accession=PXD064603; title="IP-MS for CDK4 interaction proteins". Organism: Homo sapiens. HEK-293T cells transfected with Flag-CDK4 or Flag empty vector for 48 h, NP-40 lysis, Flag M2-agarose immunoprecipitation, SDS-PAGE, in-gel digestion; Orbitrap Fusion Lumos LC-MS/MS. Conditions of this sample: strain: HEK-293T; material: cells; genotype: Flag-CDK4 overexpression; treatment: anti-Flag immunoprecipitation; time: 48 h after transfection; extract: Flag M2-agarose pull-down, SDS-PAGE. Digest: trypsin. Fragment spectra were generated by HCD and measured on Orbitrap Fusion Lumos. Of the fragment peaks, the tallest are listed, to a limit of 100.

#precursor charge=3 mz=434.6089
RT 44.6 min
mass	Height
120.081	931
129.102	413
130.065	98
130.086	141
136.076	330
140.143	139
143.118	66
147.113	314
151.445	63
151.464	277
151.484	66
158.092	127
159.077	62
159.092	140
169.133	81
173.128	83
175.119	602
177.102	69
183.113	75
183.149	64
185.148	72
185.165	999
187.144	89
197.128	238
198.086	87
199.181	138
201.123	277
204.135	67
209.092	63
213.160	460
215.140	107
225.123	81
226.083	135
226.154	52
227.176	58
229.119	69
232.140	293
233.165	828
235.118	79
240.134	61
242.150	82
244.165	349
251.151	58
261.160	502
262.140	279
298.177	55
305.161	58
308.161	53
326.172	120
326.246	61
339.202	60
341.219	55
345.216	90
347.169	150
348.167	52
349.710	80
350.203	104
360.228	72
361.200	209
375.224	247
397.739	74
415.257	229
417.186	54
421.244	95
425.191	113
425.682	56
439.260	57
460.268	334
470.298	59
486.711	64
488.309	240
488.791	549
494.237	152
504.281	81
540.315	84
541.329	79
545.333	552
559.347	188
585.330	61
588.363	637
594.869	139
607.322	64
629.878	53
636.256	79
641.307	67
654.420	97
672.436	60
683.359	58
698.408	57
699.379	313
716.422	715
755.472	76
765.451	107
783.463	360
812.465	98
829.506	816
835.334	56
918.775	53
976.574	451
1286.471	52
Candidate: IVLFLQKVWR, probability 99%
Modified residues: none
Intensity explained: 51%
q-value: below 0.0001
Order not fixed by the main ion series: none
Peaks accounted for:
120.081 F immonium
158.092 y1-NH3
159.092 W immonium
175.119 y1
185.165 a2
213.160 b2
233.165 int(LF-CO)
242.150 int(LQ)
261.160 int(LF)
326.246 b3
350.203 y5-NH3++
360.228 int(VLF)
361.200 y2
415.257 y6++
460.268 y3
488.791 y7++
545.333 y8++
588.363 y4
594.869 y9++
716.422 y5
829.506 y6
976.574 y7